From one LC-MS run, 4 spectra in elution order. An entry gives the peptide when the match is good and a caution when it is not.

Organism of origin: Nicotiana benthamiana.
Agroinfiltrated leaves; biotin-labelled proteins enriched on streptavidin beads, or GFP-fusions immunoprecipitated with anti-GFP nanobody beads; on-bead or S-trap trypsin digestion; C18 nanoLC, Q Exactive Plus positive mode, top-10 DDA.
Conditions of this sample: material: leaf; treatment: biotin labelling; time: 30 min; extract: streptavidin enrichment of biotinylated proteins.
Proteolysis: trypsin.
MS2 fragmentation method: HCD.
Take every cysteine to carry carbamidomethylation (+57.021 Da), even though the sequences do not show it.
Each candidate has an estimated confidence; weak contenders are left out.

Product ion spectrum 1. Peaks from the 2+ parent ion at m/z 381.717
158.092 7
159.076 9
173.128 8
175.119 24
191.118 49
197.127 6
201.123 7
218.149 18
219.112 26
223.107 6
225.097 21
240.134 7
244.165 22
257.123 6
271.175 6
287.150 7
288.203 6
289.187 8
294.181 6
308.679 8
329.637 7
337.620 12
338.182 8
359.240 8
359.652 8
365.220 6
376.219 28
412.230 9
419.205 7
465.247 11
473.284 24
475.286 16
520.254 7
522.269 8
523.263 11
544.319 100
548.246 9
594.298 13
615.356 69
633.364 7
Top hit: FAANALR
Probability: 0.98
Modifications: none; Elemental formula: C34H55N11O9; Matched intensity: 52%
Ions assigned: {"175.119": "y1", "288.203": "y2", "359.240": "y3", "473.284": "y4", "544.319": "y5", "615.356": "y6", "219.112": "b2", "158.092": "y1-NH3", "271.175": "y2-NH3", "191.118": "a2", "257.123": "int(AAN)"}
Probably mixed in: SHLGQAAVSAAK (3+, m/z 380.54): y2 218.149, b2 225.097, y3 289.187, b3 338.182, y4 376.219, y5 475.286, b5 523.263, b6 594.298

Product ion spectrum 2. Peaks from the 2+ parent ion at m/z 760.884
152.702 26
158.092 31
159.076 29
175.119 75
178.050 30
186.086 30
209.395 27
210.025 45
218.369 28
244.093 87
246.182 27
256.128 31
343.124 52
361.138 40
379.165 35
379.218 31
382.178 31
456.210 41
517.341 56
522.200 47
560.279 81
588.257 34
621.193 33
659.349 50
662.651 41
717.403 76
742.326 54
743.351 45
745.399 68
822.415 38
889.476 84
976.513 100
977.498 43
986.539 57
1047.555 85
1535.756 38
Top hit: unassigned

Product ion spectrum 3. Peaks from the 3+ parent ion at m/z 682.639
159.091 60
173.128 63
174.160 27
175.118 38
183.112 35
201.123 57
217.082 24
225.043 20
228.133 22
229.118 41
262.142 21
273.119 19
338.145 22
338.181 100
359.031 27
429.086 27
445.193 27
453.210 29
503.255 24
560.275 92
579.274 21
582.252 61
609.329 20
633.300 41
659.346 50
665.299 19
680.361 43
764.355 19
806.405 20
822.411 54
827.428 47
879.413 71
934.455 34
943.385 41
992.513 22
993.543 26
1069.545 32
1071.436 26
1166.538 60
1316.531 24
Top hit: no reliable match

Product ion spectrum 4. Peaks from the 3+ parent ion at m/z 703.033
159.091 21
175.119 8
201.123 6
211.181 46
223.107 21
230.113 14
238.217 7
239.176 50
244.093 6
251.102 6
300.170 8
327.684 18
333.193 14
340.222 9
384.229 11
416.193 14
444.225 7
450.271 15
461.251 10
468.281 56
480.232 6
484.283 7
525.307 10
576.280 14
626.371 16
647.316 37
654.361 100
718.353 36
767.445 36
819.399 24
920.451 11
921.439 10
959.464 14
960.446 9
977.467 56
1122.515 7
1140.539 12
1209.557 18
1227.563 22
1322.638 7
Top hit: unknown